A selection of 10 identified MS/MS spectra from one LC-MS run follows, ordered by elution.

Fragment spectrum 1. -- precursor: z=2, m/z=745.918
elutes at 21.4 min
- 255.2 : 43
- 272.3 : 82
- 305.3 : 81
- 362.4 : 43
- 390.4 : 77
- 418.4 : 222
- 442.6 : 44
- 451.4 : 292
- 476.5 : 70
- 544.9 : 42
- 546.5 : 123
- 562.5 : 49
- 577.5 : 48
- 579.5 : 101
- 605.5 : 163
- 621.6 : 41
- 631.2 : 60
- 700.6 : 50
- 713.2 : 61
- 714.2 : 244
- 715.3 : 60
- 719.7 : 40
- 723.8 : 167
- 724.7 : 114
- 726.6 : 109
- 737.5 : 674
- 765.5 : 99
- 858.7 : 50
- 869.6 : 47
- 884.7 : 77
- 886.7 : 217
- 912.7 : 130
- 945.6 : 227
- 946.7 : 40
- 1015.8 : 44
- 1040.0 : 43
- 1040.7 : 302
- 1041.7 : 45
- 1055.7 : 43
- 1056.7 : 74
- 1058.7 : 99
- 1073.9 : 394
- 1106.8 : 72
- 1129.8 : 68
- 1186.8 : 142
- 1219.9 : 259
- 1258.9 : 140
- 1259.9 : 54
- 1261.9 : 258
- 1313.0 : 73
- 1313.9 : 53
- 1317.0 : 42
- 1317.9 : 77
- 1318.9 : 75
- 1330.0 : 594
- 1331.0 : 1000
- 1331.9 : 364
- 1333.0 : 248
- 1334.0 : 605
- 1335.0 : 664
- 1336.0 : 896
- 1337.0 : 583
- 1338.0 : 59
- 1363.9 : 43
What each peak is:
mz,ion
255.2,y2-NH3
272.3,y2
390.4,a1
418.4,b1
442.6,y4
546.5,b2
605.5,a3
719.7,a4
726.6,y7-H2O
858.7,y8
945.6,y9
946.7,y9 iso1
1055.7,y10-H2O
1056.7,y10-NH3
1073.9,y10
1106.8,b8
1219.9,b9
1317.0,b10
Candidates:
- [TMTpro]-LQSNSNTGIPR	99%
Modifications: a TMTpro tag on the N-terminus
Theoretical neutral mass: 1489.8173 Da
Share of listed intensity explained: 18%
Species: Homo sapiens

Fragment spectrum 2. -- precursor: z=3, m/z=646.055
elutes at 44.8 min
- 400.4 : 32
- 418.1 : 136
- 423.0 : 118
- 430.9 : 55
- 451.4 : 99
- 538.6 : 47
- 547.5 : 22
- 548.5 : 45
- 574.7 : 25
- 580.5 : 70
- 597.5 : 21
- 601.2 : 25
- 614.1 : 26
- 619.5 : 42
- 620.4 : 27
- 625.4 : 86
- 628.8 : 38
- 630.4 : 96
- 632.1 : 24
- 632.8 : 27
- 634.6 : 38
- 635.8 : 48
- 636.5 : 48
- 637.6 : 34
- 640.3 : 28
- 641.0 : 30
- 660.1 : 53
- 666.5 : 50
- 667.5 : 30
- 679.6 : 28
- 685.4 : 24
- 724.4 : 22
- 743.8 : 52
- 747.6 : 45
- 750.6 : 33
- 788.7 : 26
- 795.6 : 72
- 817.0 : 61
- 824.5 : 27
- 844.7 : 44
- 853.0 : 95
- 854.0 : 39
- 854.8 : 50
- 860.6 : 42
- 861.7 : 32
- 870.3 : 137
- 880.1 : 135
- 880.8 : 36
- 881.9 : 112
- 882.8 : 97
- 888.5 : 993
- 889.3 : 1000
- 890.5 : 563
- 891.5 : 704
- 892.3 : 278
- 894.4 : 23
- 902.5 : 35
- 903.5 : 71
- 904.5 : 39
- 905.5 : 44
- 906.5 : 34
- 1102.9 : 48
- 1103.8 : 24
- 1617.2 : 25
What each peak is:
mz,ion
418.1,y4²⁺
430.9,b5²⁺
619.5,b3
747.6,b4
860.6,b5
881.9,b10²⁺
Candidates:
- [TMTpro]-GQEQLLENIK[TMTpro]R	90%
Modifications: a TMTpro tag on the N-terminus and a TMTpro tag on K10
Theoretical neutral mass: 1935.1399 Da
Share of listed intensity explained: 7%
Species: Homo sapiens

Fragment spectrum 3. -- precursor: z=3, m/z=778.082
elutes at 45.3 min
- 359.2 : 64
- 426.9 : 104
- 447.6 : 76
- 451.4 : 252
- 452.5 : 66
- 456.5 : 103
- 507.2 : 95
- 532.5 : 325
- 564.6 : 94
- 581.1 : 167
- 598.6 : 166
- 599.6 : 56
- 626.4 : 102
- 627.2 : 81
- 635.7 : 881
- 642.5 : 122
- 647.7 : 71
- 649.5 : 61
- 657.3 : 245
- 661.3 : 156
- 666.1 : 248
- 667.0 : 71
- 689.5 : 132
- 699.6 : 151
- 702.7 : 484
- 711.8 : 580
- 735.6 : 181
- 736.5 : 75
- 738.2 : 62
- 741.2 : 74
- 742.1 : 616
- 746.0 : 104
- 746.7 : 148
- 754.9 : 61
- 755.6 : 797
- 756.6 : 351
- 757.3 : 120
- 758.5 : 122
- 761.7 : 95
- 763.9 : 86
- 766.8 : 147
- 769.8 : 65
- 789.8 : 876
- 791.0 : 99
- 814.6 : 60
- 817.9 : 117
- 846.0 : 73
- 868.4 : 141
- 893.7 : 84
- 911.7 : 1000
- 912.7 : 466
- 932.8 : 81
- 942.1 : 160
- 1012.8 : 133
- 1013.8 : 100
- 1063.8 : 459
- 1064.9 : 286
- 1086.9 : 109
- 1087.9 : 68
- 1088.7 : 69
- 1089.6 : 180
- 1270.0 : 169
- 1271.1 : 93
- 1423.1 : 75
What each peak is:
mz,ion
426.9,b5²⁺
451.4,y1
452.5,y1 iso1
456.5,y5²⁺
507.2,y6²⁺
532.5,b7²⁺
581.1,b8²⁺
598.6,y2
599.6,y2 iso1
635.7,y8²⁺
642.5,b3
661.3,b9²⁺
699.6,y3
702.7,b10-H2O²⁺
711.8,b10²⁺
741.2,y10²⁺
755.6,b4
756.6,b4 iso1
789.8,y11²⁺
814.6,y4
817.9,b12²⁺
846.0,y12²⁺
868.4,b13²⁺
893.7,y5-H2O
911.7,y5
912.7,y5 iso1
932.8,b14-H2O²⁺
1012.8,y6
1013.8,y6 iso1
1063.8,b7
1064.9,b7 iso1
Candidates:
- [TMTpro]-HAELPPNPC[Carbamidomethyl]TPDTFK[TMTpro]	99%
Modifications: a TMTpro tag on the N-terminus, carbamidomethylation on C9 and a TMTpro tag on K15
Theoretical neutral mass: 2331.2178 Da
Share of listed intensity explained: 68%
Species: Homo sapiens

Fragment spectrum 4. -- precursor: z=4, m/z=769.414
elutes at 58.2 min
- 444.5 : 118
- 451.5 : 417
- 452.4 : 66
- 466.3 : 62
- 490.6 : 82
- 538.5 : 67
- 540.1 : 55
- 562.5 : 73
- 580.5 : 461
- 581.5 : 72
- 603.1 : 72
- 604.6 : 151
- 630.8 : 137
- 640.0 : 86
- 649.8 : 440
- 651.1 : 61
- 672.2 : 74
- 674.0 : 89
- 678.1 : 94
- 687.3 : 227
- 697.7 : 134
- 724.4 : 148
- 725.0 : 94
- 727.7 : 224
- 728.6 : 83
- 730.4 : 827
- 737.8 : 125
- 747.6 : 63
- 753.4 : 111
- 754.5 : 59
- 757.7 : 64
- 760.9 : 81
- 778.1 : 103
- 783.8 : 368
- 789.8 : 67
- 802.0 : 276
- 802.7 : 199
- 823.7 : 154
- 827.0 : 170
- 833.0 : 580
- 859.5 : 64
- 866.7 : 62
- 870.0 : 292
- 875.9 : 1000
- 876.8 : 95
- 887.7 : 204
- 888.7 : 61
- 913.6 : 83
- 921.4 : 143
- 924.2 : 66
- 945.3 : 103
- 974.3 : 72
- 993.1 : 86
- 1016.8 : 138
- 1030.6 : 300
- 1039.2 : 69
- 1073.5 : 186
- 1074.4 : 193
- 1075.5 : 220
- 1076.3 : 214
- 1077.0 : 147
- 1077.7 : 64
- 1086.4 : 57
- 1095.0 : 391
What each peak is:
mz,ion
444.5,y4²⁺
451.5,y1
452.4,y1 iso1
562.5,y2-H2O
580.5,y2
581.5,y2 iso1
630.8,b11³⁺
649.8,b12³⁺
651.1,y8²⁺
674.0,b6²⁺
727.7,y3
728.6,y3 iso1
730.4,b14³⁺
783.8,b15³⁺
875.9,b17³⁺
887.7,y4
888.7,y4 iso1
945.3,b11²⁺
1016.8,y5
1095.0,b14²⁺
Candidates:
- [TMTpro]-K[TMTpro]HDIMIQENGNGLEC[Carbamidomethyl]FEK[TMTpro]	99%
Modifications: a TMTpro tag on the N-terminus, a TMTpro tag on K1, carbamidomethylation on C15 and a TMTpro tag on K18
Theoretical neutral mass: 3073.6147 Da
Share of listed intensity explained: 48%
Species: Homo sapiens

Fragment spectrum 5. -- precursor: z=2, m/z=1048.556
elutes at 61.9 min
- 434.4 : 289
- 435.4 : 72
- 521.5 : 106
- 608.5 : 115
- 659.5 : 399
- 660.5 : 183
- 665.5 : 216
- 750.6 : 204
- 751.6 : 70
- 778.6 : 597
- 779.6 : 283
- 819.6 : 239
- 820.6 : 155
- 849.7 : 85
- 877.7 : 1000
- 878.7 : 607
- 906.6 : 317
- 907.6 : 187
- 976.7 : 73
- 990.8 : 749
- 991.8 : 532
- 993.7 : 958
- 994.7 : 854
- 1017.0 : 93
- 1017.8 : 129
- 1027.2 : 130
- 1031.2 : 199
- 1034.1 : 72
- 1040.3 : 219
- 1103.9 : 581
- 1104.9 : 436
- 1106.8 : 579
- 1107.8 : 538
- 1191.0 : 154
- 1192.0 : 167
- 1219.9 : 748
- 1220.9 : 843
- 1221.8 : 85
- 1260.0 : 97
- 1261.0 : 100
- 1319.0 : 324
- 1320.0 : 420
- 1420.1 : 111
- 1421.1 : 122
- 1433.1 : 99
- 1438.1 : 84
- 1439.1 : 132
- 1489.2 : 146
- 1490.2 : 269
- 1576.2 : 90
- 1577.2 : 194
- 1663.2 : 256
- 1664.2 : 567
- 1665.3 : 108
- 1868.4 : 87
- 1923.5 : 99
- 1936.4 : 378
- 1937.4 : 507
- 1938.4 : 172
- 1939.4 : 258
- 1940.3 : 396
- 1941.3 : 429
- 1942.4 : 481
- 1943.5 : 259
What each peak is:
mz,ion
434.4,y4 or b1
521.5,b2
608.5,b3
659.5,y6
660.5,y6 iso1
665.5,b4
750.6,a5
778.6,b5
779.6,b5 iso1
819.6,y7
820.6,y7 iso1
849.7,a6
877.7,b6
878.7,b6 iso1
906.6,y8
907.6,y8 iso1
976.7,y9-NH3
990.8,b7
991.8,b7 iso1
993.7,y9
1103.9,b8
1104.9,b8 iso1
1106.8,y10
1191.0,b9
1219.9,y11
1260.0,b10-H2O
1319.0,y12
1420.1,b11-H2O
1438.1,b11
1489.2,y14
1576.2,y15
1663.2,b13 or y16
Candidates:
- [TMTpro]-ESSGLVLLSSC[Carbamidomethyl]PQTASR	99%
Modifications: a TMTpro tag on the N-terminus and carbamidomethylation on C11
Theoretical neutral mass: 2095.0904 Da
Share of listed intensity explained: 56%
Species: Homo sapiens

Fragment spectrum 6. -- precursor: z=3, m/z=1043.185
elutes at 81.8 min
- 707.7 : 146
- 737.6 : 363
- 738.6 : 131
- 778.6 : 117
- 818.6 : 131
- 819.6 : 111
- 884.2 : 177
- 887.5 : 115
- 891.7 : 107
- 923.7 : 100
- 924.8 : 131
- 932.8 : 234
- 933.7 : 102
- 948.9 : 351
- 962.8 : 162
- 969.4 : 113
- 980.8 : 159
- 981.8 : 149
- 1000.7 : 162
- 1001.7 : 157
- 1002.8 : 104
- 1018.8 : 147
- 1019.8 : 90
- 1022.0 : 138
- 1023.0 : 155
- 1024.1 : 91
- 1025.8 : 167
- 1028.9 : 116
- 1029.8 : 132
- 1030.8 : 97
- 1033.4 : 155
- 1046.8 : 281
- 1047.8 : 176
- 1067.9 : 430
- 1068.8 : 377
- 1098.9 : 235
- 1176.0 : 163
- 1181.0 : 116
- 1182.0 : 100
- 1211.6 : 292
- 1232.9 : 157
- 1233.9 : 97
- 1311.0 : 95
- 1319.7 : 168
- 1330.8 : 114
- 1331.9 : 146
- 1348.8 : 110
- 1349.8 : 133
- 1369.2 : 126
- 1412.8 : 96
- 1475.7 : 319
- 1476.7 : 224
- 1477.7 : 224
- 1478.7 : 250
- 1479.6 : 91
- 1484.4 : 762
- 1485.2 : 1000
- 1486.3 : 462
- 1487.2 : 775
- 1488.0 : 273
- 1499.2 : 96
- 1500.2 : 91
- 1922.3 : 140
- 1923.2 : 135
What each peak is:
mz,ion
707.7,b4
778.6,b5
818.6,y8-NH3
884.2,b14²⁺
891.7,b6
932.8,y9
933.7,y9 iso1
948.9,b15²⁺
962.8,b7
1029.8,y10-NH3
1030.8,y10-NH3 iso1
1046.8,y10
1047.8,y10 iso1
1098.9,b18²⁺
1176.0,y22²⁺
1232.9,y12
1233.9,y12 iso1
1349.8,b11-H2O
Candidates:
- [TMTpro]-SVSEALASFNGNREEADNPNTGIGAFR	90%
Modifications: a TMTpro tag on the N-terminus
Theoretical neutral mass: 3126.5291 Da
Share of listed intensity explained: 23%
Species: Homo sapiens

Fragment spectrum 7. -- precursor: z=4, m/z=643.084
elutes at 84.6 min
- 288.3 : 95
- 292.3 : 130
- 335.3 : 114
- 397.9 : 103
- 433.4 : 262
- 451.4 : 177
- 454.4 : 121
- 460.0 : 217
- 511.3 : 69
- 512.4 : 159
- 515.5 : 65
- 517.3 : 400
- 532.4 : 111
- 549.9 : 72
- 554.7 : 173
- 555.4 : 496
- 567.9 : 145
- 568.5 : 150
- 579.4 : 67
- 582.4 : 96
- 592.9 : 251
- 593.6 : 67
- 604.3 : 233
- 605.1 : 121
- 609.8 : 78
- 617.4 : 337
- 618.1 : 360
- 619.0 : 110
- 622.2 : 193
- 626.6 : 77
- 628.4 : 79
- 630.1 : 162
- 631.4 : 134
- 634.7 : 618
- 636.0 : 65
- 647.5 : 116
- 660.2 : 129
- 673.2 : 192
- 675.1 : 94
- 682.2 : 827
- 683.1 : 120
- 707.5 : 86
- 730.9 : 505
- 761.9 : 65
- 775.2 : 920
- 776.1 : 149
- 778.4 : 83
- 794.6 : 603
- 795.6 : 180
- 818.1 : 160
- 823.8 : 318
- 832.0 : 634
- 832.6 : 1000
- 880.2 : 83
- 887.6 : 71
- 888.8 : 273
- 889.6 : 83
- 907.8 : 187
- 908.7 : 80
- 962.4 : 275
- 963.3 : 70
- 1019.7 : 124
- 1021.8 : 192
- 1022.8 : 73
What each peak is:
mz,ion
288.3,y2
433.4,b1
460.0,y7²⁺
515.5,b2-NH3
517.3,y12³⁺ or y8²⁺
532.4,b2
555.4,y13³⁺
567.9,y9²⁺
617.4,y10²⁺
647.5,b3
682.2,y11²⁺
775.2,y12²⁺
794.6,b4
795.6,b4 iso1
832.0,y13²⁺
888.8,y14²⁺
907.8,b5
908.7,b5 iso1
962.4,y15²⁺
1019.7,y16²⁺
1021.8,b6
1022.8,b6 iso1
Candidates:
- [TMTpro]-QVDFLNWEVTDHNLHELR	99%
Modifications: a TMTpro tag on the N-terminus
Theoretical neutral mass: 2568.3046 Da
Share of listed intensity explained: 48%
Species: Homo sapiens

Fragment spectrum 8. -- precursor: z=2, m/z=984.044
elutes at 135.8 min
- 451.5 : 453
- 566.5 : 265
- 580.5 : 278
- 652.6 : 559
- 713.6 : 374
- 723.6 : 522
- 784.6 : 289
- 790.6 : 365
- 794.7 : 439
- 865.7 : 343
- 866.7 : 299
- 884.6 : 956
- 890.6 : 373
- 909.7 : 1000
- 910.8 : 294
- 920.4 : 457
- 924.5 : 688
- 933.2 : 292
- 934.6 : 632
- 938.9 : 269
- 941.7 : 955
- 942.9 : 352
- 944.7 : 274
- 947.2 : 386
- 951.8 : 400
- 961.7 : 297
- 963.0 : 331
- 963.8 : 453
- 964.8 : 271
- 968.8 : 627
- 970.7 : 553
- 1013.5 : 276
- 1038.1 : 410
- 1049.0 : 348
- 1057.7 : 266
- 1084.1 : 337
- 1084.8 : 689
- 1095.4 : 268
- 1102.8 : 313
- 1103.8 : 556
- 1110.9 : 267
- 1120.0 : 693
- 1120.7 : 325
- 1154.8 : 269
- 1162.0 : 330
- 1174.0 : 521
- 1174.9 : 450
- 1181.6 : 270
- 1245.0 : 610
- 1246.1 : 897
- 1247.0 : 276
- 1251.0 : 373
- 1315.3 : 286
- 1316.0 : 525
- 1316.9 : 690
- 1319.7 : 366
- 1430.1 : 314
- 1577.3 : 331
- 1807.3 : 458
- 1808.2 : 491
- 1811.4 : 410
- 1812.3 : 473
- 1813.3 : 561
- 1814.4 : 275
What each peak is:
mz,ion
652.6,b3
723.6,b4
794.7,b5
865.7,b6
961.7,b7-H2O
1102.8,y9
1174.0,y10
1174.9,y10 iso1
1245.0,y11
1316.0,y12
Candidates:
- [TMTpro]-SFLAAANEEILESIR	90%
Modifications: a TMTpro tag on the N-terminus
Theoretical neutral mass: 1966.0696 Da
Share of listed intensity explained: 16%
Species: Homo sapiens

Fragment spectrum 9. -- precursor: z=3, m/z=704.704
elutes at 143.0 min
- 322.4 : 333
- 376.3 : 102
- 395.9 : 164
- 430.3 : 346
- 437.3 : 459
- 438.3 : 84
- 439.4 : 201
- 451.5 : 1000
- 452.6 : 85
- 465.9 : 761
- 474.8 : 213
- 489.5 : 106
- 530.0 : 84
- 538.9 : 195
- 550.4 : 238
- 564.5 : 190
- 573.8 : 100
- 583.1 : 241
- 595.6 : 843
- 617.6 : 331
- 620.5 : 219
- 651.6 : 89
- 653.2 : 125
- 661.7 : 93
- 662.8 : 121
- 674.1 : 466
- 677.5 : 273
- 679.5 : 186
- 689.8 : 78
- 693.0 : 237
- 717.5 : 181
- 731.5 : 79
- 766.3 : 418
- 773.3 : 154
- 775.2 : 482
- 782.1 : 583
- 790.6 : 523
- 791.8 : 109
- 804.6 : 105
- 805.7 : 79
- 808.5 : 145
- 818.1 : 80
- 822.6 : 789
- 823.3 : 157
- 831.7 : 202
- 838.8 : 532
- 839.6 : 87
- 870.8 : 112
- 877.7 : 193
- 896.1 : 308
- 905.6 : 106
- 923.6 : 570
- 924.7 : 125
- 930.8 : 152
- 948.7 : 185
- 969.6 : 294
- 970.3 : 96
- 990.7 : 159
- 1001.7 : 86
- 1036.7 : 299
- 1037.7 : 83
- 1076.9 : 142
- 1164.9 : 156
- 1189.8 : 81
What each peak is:
mz,ion
322.4,y2
376.3,b1
437.3,y3
438.3,y3 iso1
489.5,b2
530.0,b8-H2O²⁺
538.9,b8²⁺
550.4,y4
583.1,y9²⁺
595.6,b9²⁺
620.5,b3
677.5,b4
679.5,y5
717.5,b11²⁺
773.3,b12-H2O²⁺
782.1,b12²⁺
790.6,b5
791.8,b5 iso1
808.5,y6
838.8,b13²⁺
877.7,b6
896.1,b14²⁺
923.6,y7
924.7,y7 iso1
948.7,b7
969.6,b15²⁺
1036.7,y8
1037.7,y8 iso1
1076.9,b8
1189.8,b9
Candidates:
- [TMTpro]-ALMGLSAQLDEELDFR	99%
Modifications: a TMTpro tag on the N-terminus
Theoretical neutral mass: 2111.0893 Da
Share of listed intensity explained: 50%
Species: Homo sapiens

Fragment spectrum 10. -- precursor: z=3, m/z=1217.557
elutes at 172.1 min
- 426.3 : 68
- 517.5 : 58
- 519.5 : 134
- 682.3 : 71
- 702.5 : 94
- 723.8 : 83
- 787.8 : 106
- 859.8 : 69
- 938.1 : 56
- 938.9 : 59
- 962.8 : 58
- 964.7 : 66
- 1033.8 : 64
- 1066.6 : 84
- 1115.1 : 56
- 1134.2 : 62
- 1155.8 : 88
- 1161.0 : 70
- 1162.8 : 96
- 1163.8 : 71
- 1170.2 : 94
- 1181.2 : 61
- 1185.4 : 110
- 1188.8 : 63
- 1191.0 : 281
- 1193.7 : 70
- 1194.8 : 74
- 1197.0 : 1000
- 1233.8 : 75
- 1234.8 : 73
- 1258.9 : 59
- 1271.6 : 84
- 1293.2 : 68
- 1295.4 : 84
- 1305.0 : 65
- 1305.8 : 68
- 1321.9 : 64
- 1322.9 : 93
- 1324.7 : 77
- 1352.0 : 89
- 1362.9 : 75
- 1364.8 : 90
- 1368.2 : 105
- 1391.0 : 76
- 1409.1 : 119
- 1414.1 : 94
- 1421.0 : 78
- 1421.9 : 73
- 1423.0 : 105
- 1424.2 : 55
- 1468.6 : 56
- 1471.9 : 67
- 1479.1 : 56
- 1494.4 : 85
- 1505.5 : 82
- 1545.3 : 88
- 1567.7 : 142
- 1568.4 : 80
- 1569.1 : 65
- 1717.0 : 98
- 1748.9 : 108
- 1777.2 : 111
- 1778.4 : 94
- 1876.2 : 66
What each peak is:
mz,ion
426.3,y3
519.5,b2
702.5,y5
938.1,y14²⁺
962.8,b6
1162.8,b8
1163.8,b8 iso1
1193.7,y9
1233.8,b9
1234.8,b9 iso1
1321.9,y10
1362.9,b10
1409.1,b22-H2O²⁺
1567.7,y12
1777.2,b14
1778.4,b14 iso1
Candidates:
- [TMTpro]-LTPGC[Carbamidomethyl]EAEAETEAIC[Carbamidomethyl]FFVQQFTDM[Oxidation]EHNR	90%
Modifications: a TMTpro tag on the N-terminus, carbamidomethylation on C5, carbamidomethylation on C15 and oxidation on M24
Theoretical neutral mass: 3649.6448 Da
Share of listed intensity explained: 22%
Species: Homo sapiens

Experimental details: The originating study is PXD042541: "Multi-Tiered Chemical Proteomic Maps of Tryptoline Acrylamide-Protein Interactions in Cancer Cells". The sample was sourced from Homo sapiens. The sample: strain: Ramos; material: cells. The proteins had been digested by trypsin. The data were collected using CID fragmentation. Fragment tolerance: 0.5 m/z.